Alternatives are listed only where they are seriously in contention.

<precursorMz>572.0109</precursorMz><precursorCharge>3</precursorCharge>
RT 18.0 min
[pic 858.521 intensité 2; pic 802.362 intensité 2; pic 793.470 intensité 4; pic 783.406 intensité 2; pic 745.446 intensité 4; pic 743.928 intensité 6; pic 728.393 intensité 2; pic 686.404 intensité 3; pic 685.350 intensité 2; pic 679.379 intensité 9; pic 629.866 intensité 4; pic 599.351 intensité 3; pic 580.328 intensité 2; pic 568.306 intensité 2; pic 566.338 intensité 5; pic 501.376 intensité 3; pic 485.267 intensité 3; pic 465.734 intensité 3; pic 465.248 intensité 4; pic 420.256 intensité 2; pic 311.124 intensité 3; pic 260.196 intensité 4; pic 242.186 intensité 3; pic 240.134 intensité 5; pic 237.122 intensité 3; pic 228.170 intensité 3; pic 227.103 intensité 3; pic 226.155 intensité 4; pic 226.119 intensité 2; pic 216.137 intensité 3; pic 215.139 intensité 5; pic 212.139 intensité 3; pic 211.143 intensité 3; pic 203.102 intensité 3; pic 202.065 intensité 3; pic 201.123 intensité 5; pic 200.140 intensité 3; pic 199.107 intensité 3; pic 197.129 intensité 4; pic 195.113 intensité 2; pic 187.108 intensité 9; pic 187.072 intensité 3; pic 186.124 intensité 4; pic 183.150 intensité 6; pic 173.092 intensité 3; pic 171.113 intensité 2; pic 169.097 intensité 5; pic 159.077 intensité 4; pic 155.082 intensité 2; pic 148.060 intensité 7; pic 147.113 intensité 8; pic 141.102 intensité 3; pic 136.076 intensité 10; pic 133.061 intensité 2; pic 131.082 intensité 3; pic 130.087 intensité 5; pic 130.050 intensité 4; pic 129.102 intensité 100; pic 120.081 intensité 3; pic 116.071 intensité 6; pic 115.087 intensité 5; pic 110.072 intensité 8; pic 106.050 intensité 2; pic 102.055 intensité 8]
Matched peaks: 147.113 is y1 +K; 260.196 is y2 +I; 501.376 is y4 +LK; 745.446 is y6 +ED; 743.928 is y13++; 228.170 is b2 +KV; 599.351 is b6; 129.102 is y1-H2O; 130.087 is y1-NH3; 242.186 is y2-H2O; 211.143 is b2-NH3; 566.338 is p-NH3+++; 102.055 is imm E
Candidate peptides:
1. KVGKADKEIEDLKIK	0.90
Modifications: none; Formula: C76H136N20O24; Calculated monoisotopic mass: 1713.0036 Da; Explained intensity: 45%; Bond coverage: 6 of 14; Protein: Troponin I (B9VJM2); Protein positions: 81-95; Order not shown by the fragments: K1-V2, G3-D6, K7-I9, E10-D11, L12-K13

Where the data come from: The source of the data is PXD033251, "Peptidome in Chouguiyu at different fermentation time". Biological source: Siniperca chuatsi. Conditions of this sample: material: fermented fish (Chouguiyu); treatment: spontaneous fermentation; time: 8 days fermentation; extract: peptide extract (0.01 M HCl, ethanol deproteinised). Digestion enzyme: none used. The measurements used Q Exactive HF as the mass spectrometer and HCD for fragmentation.